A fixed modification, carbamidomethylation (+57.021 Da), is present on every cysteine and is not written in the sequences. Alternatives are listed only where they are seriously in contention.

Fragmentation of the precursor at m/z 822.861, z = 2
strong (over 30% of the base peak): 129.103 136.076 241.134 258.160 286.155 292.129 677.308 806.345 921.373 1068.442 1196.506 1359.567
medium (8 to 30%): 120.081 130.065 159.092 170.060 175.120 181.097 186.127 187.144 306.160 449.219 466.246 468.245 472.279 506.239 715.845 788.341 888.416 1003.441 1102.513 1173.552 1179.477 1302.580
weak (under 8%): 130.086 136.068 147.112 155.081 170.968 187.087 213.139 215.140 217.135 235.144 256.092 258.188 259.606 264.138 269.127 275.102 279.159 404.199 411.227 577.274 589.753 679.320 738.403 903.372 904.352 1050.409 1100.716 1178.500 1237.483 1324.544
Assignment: WVYQFN[+0.9840]EGNAEMR (99%)
PTMs: deamidation on N6; Calculated mass: 1643.7038 Da; Bonds covered: 9 of 12; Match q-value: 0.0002; Protein: Pyruvate, phosphate dikinase (ppdK, B0MAG9); Taxon: Anaerostipes caccae; Neutral mass: 1643.707 Da; Residues whose order the peaks leave open: W1-V2, G8-N9, A10-E11
Assigned peaks:
258.160 → a2
1068.442 → y9
1359.567 → y11
921.373 → y8
806.345 → y7
286.155 → b2
136.076 → imm. Y
292.129 → internal YQ
1196.506 → y10
677.308 → y6
1179.477 → y10-NH3
306.160 → y2
159.092 → imm. W
120.081 → imm. F
788.341 → y7-H2O
506.239 → y4
449.219 → b3
175.120 → y1
589.753 → y10-H2O^2
1178.500 → y10-H2O
904.352 → y8-NH3
903.372 → y8-H2O
577.274 → b4

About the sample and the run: The study covers Anaerostipes caccae and Pseudoramibacter alactolyticus. Proteomics of the chain-elongating bacteria Pseudoramibacter alactolyticus and Anaerostipes caccae grown on lactate with added acetate. For P. alactolyticus, the effect of leaving out acetate on the soluble proteome was also tested by comparing cultures grown on lactate with and without acetate. The sample: material: cells; time: mid-exponential phase. Digested with trypsin. Spectra were recorded on Q Exactive using HCD fragmentation.